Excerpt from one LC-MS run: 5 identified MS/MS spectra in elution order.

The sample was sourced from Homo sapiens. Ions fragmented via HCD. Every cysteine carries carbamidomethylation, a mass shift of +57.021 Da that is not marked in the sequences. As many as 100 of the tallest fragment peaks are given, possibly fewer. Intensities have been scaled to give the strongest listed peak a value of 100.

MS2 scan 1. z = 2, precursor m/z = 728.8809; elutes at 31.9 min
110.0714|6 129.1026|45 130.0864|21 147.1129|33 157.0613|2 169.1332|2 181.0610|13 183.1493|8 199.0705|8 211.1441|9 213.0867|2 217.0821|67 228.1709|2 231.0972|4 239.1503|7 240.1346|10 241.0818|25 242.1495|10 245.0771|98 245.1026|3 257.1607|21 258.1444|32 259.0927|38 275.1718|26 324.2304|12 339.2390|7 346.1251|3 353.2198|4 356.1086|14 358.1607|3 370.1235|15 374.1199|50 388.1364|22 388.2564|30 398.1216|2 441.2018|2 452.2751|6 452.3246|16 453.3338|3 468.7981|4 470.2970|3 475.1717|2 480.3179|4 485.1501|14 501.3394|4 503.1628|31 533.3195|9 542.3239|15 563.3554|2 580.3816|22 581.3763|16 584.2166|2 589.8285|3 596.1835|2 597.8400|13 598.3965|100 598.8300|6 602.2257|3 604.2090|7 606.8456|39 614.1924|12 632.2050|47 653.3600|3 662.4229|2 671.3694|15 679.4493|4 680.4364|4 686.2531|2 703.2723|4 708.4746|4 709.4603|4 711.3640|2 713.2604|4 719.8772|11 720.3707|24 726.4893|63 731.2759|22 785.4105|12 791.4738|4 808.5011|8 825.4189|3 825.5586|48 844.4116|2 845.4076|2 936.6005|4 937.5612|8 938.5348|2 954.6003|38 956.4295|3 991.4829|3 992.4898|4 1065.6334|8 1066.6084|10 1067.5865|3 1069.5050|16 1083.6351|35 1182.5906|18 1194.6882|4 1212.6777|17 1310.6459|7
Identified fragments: y1 147.1129 | y2 275.1718 | y3 388.2564 | y4 501.3394 | y5 598.3965 | y6 726.4893 | y7 825.5586 | y8 954.6003 | y9 1083.6351 | y9^2 542.3239 | y10 1212.6777 | y10^2 606.8456 | y11^2 671.3694 | b2 245.0771 | b3 374.1199 | b4 503.1628 | b5 632.2050 | b6 731.2759 | b8 956.4295 | b9 1069.5050 | b10 1182.5906 | b11 1310.6459 | y1-H2O 129.1026 | y1-NH3 130.0864 | y2-H2O 257.1607 | y2-NH3 258.1444 | y6-NH3 709.4603 | y8-H2O^2 468.7981 | y9-H2O 1065.6334 | y9-NH3 1066.6084 | y9-H2O^2 533.3195 | y10-H2O^2 597.8400 | b3-H2O 356.1086 | b4-H2O 485.1501 | b5-H2O 614.1924 | b6-H2O 713.2604 | a2 217.0821 | a3 346.1251 | a5 604.2090 | parent-H2O^2 719.8772 | parent-NH3^2 720.3707 | int. PI-CO 183.1493 | int. PI 211.1441 | int. VK 228.1709 | int. EE-CO 231.0972 | int. EE-H2O 241.0818 | int. LQ 242.1495 | int. EE 259.0927 | int. PIL 324.2304 | int. KPI 339.2390 | int. EEV 358.1607 | int. EEE-H2O 370.1235 | int. EEE 388.1364 | int. KPIL 452.3246
Likeliest peptide: DEEEEVKPILQK [99%]
Protein match: Tetratricopeptide repeat protein 5 (TTC5, Q8N0Z6) | Organism: Homo sapiens | Precursor neutral mass: 1455.747 Da

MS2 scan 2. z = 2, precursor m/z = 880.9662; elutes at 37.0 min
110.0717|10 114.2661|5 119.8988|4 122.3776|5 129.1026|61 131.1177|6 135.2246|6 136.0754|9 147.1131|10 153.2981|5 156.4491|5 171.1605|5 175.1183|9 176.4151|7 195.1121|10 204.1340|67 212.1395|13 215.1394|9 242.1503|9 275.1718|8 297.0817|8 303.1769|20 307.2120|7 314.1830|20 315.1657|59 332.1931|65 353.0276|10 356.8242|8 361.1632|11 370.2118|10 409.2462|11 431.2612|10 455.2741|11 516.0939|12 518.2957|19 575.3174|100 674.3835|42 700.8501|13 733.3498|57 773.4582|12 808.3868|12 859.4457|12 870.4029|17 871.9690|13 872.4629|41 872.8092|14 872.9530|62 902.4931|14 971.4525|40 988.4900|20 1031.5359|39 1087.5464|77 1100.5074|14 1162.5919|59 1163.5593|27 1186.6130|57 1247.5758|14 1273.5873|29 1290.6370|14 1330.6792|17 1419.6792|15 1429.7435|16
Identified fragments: y1 147.1131 | y2 204.1340 | y3 332.1931 | y4 431.2612 | y5 518.2957 | y6 575.3174 | y7 674.3835 | y8 773.4582 | y9 902.4931 | y10 1031.5359 | y11 1162.5919 | y12 1290.6370 | b7 859.4457 | b8 988.4900 | b9 1087.5464 | b10 1186.6130 | b12 1330.6792 | b13 1429.7435 | y1-H2O 129.1026 | y3-H2O 314.1830 | y3-NH3 315.1657 | y13-H2O^2 700.8501 | b2-H2O 212.1395 | b8-NH3 971.4525 | parent-H2O^2 871.9690 | parent-NH3^2 872.4629 | int. TL 215.1394 | int. LQ 242.1503 | int. LQQ 370.2118
Likeliest peptide: KTLQQMEEVVGSVQGK [99%]
Protein match: Tetratricopeptide repeat protein 5 (TTC5, Q8N0Z6) | Organism: Homo sapiens | Precursor neutral mass: 1759.918 Da

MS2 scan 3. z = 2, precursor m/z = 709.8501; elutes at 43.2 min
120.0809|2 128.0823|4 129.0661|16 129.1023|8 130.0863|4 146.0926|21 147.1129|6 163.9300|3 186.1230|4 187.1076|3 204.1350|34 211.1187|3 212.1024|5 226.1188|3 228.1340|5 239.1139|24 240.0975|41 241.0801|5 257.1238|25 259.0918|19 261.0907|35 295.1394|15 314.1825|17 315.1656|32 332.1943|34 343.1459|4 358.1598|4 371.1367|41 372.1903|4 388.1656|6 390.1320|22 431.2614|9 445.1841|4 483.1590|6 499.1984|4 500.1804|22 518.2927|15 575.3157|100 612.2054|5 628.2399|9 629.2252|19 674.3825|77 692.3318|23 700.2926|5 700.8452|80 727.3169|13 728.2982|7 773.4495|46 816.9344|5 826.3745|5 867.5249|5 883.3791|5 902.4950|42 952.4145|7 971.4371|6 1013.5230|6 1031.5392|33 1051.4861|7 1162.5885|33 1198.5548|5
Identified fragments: y1 147.1129 | y2 204.1350 | y3 332.1943 | y4 431.2614 | y5 518.2927 | y6 575.3157 | y7 674.3825 | y8 773.4495 | y9 902.4950 | y10 1031.5392 | y11 1162.5885 | b2 257.1238 | b3 388.1656 | y1-H2O 129.1023 | y1-NH3 130.0863 | y2-H2O 186.1230 | y2-NH3 187.1076 | y3-H2O 314.1825 | y3-NH3 315.1656 | y10-H2O 1013.5230 | b2-H2O 239.1139 | b2-NH3 240.0975 | b3-NH3 371.1367 | b4-H2O 499.1984 | b4-NH3 500.1804 | b5-H2O 628.2399 | b5-NH3 629.2252 | b6-H2O 727.3169 | b6-NH3 728.2982 | b7-H2O 826.3745 | b11-NH3 1198.5548 | parent-H2O^2 700.8452 | int. VQ 228.1340 | int. EE-H2O 241.0801 | int. EE 259.0918 | int. ME 261.0907 | int. EEV 358.1598 | int. GSVQ 372.1903 | int. MEE 390.1320
Likeliest peptide: QQMEEVVGSVQGK [99%]
Protein match: Tetratricopeptide repeat protein 5 (TTC5, Q8N0Z6) | Organism: Homo sapiens | Precursor neutral mass: 1417.686 Da

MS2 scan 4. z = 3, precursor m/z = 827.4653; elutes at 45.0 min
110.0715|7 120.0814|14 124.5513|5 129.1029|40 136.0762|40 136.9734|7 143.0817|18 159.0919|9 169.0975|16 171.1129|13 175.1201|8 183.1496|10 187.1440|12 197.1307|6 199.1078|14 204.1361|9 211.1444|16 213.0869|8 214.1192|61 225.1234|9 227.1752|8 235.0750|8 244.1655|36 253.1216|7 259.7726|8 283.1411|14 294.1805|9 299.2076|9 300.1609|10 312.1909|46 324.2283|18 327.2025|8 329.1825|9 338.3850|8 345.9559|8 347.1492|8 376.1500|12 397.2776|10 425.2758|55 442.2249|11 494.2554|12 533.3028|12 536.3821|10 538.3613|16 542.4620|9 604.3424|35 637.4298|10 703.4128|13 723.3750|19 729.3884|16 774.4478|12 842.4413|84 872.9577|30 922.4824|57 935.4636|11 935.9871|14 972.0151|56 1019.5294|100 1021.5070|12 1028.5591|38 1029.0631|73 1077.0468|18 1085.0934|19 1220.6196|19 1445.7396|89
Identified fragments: y1 175.1201 | y5 533.3028 | y6 604.3424 | y7 703.4128 | y8 774.4478 | y13 1220.6196 | y15 1445.7396 | y15^2 723.3750 | y18^2 872.9577 | y19^2 922.4824 | y20^2 972.0151 | y21^2 1028.5591 | y22^2 1085.0934 | b2 199.1078 | b3 312.1909 | b4 425.2758 | b5 538.3613 | b6 637.4298 | b3-H2O 294.1805 | a2 171.1129 | int. PL-CO 183.1496 | int. PL 211.1444 | int. VN 214.1192 | int. LL 227.1752 | int. PQG 283.1411 | int. PLL 324.2283 | int. PLLLV 536.3821 | y21^2 M+1 1029.0631
Likeliest peptide: TPLLLVVNGKPQGSSSQAVATVASR [99%]
Protein match: Tetratricopeptide repeat protein 5 (TTC5, Q8N0Z6) | Organism: Homo sapiens | Precursor neutral mass: 2479.374 Da

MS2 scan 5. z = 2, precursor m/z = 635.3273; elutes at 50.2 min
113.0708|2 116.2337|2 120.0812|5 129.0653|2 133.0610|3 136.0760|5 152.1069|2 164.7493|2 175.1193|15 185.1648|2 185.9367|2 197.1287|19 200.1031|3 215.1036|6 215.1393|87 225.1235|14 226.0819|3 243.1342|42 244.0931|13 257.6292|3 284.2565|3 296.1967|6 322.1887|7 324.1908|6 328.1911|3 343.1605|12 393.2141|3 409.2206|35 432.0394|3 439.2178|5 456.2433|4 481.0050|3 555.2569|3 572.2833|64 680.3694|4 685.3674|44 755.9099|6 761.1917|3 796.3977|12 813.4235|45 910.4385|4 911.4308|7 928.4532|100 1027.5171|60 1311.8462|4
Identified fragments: y1 175.1193 | y2 322.1887 | y3 409.2206 | y4 572.2833 | y5 685.3674 | y6 813.4235 | y7 928.4532 | y8 1027.5171 | b2 243.1342 | y4-NH3 555.2569 | y6-NH3 796.3977 | y7-H2O 910.4385 | y7-NH3 911.4308 | b2-H2O 225.1235 | b3-H2O 324.1908 | b4-H2O 439.2178 | a2 215.1393 | int. VD 215.1036 | int. DQ 244.0931 | int. VDQ 343.1605 | int. LVDQ 456.2433 | immonium F 120.0812 | immonium Y 136.0760
Likeliest peptide: ELVDQLYSFR [99%]
Protein match: Tetratricopeptide repeat protein 5 (TTC5, Q8N0Z6) | Organism: Homo sapiens | Precursor neutral mass: 1268.640 Da